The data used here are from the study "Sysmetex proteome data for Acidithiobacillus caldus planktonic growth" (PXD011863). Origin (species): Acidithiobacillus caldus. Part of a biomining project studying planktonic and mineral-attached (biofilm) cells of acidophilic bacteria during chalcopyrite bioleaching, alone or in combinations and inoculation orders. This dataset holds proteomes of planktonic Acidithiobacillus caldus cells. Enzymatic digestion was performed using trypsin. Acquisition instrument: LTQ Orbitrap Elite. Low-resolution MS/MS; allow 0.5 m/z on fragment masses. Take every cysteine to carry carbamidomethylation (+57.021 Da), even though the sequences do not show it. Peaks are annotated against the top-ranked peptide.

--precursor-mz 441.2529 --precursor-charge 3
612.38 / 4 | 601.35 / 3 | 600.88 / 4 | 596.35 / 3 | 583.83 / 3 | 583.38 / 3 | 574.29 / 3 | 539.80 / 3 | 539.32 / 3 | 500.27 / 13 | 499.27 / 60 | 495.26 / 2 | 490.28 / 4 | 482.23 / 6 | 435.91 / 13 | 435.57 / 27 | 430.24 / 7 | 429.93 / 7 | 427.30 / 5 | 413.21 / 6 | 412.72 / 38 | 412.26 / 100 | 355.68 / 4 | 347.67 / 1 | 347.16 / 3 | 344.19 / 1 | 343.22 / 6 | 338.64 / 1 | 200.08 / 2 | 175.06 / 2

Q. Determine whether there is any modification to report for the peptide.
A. No.

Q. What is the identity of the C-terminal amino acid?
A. Arginine (R)

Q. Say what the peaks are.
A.
343.22: y3
612.38: b5
490.28: b8(2+)
574.29: b10(2+)
412.26: y7(2+) or b7(2+)
499.27: y4 or b4
435.57: precursor-18(3+)

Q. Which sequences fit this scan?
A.
- NLRDLPNRPAR [99%]